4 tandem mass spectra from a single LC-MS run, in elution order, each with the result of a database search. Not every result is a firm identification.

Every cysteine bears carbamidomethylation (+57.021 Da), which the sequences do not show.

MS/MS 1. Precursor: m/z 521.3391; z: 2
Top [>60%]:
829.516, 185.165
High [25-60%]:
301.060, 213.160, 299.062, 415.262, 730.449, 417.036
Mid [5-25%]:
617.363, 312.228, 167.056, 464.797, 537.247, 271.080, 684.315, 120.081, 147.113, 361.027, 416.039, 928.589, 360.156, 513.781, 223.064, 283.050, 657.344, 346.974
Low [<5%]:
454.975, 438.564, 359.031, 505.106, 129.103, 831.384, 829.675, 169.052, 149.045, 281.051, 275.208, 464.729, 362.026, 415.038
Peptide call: LVVLN(+0.98)NLKK
How sure: 60%
Runners-up: LVVLNN(+0.98)LKK (40%)
Localization is not certain.
Organism: Homo sapiens
What each peak is, assuming the first: y1-H2O+ = 129.103, y1+ = 147.113, a2+ = 185.165, b2+ = 213.160, y2+ = 275.208, b3+ = 312.228, y7++ = 415.262, y8++ = 464.797, y5+ = 617.363, y6+ = 730.449, y7+ = 829.516, y8+ = 928.589

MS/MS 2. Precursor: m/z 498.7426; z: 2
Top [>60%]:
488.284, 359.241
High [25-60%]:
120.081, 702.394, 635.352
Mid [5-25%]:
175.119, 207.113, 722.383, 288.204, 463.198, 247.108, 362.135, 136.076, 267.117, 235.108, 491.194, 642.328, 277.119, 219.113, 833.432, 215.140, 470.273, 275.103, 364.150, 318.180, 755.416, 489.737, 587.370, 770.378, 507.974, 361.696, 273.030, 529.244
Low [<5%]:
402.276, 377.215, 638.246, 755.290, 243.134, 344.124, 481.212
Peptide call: (-17.03)-QYSFEALR
How sure: 99%
Mods: cyclisation to pyroglutamate on the N-terminus
Theoretical neutral mass: 995.4712 Da
Error: -0.6 ppm
Organism: Homo sapiens
Order taken from the database: Q1-Y2
What each peak is: immonium F = 120.081, immonium Y = 136.076, y1+ = 175.119, SF-CO internal = 207.113, SF internal = 235.108, a2+ = 247.108, b2+ = 275.103, FE internal = 277.119, y2+ = 288.204, y5++ = 318.180, b3-H2O+ = 344.124, y3+ = 359.241, y6++ = 361.696, b3+ = 362.135, SFE internal = 364.150, y4-H2O+ = 470.273, y4+ = 488.284, p-H2O++ = 489.737, b4-H2O+ = 491.194, y5+ = 635.352, b5+ = 638.246, y6+ = 722.383

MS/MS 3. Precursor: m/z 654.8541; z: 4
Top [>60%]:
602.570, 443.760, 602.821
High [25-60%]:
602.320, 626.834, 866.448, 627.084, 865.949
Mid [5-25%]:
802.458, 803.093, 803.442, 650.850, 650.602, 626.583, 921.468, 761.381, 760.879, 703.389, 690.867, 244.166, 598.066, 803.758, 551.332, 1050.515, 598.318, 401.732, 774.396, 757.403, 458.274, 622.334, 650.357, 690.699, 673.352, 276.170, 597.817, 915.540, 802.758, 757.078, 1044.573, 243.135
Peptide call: IPHSIFSLNNLHELDLRENNLK
How sure: 60%
Runners-up: something else (40%)
What each peak is: y7++ = 443.760, y20++++ = 602.320, y20++++ 13C = 602.570, y20++++ 13C2 = 602.821, y10++ = 622.334, y21++++ = 626.583, y21++++ 13C = 626.834, y21++++ 13C2 = 627.084, p-H2O++++ = 650.357, p-NH3++++ = 650.602, p-NH3++++ 13C = 650.850, y11++ = 690.867, y19+++ = 757.078, y20+++ = 802.758, b15++ = 865.949, b15++ 13C = 866.448

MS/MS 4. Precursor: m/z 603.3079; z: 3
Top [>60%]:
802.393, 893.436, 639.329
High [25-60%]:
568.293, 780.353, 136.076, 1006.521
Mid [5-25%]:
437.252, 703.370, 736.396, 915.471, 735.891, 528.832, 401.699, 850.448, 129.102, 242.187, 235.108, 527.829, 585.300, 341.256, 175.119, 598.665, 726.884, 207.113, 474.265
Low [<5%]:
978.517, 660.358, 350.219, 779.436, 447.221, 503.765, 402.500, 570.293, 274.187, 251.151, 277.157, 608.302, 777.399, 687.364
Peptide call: LHVEEGDILYAMYVR
How sure: 99%
Mods: none
Theoretical neutral mass: 1806.8975 Da
Error: +2.4 ppm
Organism: Homo sapiens
Order taken from the database: L1-H2, G6-D7
What each peak is: immonium Y = 136.076, y1+ = 175.119, YA-CO internal = 207.113, YA internal = 235.108, b2+ = 251.151, y2+ = 274.187, LY internal = 277.157, b3+ = 350.219, y6++ = 401.699, y3+ = 437.252, b8++ = 447.221, b9++ = 503.765, y4+ = 568.293, b10++ = 585.300, b5+ = 608.302, y5+ = 639.329, b7+ = 780.353, y6+ = 802.393, b8+ = 893.436, y7+ = 915.471, b9+ = 1006.521

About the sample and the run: Sample from Homo sapiens. For digestion, trypsin was used. MS/MS fragmentation: HCD.